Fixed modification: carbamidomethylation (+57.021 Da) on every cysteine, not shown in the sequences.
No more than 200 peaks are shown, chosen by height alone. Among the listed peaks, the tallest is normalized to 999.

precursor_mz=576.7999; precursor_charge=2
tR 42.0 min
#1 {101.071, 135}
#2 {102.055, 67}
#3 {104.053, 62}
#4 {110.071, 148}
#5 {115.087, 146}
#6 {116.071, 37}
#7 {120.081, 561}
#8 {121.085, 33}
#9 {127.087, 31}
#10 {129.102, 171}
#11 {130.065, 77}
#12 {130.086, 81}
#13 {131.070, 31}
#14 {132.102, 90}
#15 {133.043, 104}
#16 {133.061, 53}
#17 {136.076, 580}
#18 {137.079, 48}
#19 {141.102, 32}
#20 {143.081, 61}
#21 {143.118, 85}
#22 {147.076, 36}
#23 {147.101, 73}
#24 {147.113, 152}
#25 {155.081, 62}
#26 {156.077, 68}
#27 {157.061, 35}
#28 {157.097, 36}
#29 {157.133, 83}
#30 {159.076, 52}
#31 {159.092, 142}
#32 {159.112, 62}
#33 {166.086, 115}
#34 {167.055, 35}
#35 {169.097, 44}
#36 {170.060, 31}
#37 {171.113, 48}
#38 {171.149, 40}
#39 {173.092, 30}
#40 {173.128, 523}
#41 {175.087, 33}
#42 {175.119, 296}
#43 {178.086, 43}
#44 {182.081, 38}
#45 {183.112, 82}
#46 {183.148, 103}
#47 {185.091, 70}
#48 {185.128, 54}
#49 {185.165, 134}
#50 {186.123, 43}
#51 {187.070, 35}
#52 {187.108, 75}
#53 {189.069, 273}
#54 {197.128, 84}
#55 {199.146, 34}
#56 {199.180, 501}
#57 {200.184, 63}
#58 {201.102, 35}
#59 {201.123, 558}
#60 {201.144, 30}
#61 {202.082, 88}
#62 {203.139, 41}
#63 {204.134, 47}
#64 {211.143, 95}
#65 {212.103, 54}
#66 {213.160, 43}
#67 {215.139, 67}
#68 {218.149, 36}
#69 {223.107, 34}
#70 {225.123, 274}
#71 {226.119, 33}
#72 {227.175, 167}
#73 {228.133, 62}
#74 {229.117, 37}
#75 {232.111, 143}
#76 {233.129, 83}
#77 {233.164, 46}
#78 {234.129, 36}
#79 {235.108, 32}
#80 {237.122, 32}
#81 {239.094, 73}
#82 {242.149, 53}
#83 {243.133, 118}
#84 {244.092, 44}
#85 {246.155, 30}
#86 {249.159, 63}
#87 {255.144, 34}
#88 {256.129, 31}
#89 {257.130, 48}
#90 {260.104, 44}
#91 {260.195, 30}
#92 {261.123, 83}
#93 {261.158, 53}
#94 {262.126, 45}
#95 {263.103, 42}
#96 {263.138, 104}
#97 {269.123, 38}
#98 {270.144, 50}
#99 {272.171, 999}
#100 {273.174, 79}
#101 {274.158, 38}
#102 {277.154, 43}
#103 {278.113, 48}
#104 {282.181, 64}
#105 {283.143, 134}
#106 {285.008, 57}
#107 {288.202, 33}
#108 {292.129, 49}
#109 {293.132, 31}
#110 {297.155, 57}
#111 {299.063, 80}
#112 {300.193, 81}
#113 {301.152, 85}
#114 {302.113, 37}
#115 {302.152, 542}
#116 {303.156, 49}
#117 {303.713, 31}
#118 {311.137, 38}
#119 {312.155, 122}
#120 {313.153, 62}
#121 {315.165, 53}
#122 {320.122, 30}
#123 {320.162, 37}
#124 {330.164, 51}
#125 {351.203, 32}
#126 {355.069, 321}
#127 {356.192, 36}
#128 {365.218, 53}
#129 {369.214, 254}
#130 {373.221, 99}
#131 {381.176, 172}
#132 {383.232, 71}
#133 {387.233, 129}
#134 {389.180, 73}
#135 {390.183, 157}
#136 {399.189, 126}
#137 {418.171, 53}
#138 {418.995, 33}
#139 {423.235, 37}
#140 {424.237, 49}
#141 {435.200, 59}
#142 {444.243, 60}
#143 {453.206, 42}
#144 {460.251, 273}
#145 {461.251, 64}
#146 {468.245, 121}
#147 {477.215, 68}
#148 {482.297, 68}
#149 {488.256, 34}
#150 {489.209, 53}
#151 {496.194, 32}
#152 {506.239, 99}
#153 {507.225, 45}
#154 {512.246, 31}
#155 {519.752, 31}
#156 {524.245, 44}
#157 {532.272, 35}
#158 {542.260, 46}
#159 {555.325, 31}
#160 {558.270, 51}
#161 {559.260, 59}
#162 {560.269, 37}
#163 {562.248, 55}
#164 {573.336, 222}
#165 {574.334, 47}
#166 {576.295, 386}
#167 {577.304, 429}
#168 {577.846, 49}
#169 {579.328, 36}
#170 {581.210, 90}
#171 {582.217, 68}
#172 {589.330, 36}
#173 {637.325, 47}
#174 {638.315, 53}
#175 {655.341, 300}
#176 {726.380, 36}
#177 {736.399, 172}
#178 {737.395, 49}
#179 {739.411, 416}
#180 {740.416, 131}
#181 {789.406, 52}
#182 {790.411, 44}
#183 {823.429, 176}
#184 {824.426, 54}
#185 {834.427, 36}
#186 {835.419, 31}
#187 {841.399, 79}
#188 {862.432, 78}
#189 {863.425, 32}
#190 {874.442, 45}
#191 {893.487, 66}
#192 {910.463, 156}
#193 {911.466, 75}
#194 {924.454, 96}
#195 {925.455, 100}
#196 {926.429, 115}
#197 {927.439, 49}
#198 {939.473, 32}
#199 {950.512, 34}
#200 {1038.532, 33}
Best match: (ac)-SLSSYLSPTR [99%]
PTMs: acetylation on the N-terminus
Formula: C50H81N13O18
Precursor error: +2.6 ppm
Intensity explained: 17%
Bonds covered: 7 of 9
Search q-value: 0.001
Residues the ladder does not order: S1-L2, P8-T9
Peak identities:
y1 +R: 175.119
y3 +PT: 373.221
y4 +S: 460.251
y5 +L: 573.336
y6 +Y: 736.399
y7 +S: 823.429
y8 +S: 910.463
b2 +(ac)-SL: 243.133
b3 +S: 330.164
y3-NH3: 356.192
y5-H2O: 555.325
b2-H2O: 225.123
b3-H2O: 312.155
b4-H2O: 399.189
b5-H2O: 562.248
a1: 102.055
a2: 215.139
immonium Y: 136.076
immonium Y isotope: 137.079
y4 isotope: 461.251
y5 isotope: 574.334
y6 isotope: 737.395
y7 isotope: 824.426
y8 isotope: 911.466

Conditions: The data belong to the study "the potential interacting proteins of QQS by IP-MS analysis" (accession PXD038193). Sample origin: Arabidopsis thaliana. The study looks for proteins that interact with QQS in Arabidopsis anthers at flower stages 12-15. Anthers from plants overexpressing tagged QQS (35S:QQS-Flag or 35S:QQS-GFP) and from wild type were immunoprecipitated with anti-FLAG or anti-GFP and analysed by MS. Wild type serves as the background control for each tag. Sample conditions: material: anthers; time: flower stage 12-15; genotype: QQS overexpression (35S:QQS-GFP); extract: anti-GFP immunoprecipitation. Proteolysis was carried out with trypsin. Run on LTQ, fragmented with HCD.